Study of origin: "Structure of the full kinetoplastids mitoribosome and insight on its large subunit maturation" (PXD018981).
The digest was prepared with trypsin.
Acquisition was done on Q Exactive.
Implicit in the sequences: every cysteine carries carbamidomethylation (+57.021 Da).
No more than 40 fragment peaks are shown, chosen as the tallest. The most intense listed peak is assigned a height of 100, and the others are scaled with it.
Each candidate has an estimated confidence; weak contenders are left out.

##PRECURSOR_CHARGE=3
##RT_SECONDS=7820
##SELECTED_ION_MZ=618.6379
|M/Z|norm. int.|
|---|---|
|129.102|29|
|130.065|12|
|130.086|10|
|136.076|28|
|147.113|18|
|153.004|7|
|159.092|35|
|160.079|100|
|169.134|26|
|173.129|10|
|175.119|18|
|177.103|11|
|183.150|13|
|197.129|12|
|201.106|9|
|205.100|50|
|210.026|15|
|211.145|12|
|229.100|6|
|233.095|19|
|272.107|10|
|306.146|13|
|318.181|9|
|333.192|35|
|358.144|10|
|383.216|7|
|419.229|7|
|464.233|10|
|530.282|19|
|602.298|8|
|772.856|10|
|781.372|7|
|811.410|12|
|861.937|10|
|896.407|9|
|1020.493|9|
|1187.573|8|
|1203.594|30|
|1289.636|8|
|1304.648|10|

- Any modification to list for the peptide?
  No.

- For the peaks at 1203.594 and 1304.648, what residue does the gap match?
  Observed 101.054, residue mass 101.048, matched to threonine (T).

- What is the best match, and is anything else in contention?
  MTGFLTPYRHWMWK (99%)

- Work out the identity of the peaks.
  205.100	a(2)
333.192	y(2)
159.092	imm. W
1203.594	y(8)
129.102	y(1)-H2O
136.076	imm. Y
233.095	b(2)
147.113	y(1)
306.146	internal TGF
811.410	y(12)^2
130.086	y(1)-NH3
272.107	b(3)-H2O
861.937	y(13)^2
464.233	y(3)
1304.648	y(9)
318.181	internal GFL
1187.573	b(10)-NH3
602.298	y(8)^2
419.229	internal TGFL

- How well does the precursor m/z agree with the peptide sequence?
  The mass error is +0.7 ppm, as the calculated m/z is 618.6375.

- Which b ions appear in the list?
  b2.

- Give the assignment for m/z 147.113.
  The peak at m/z 147.113 comes from y(1), that is, the last residue (K), charge 1+.

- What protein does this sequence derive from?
  Uncharacterized protein (LtaPh_3535400, A0A640KU25, Leishmania tarentolae), residues 28 to 41 (other genes whose proteins hold it: 4).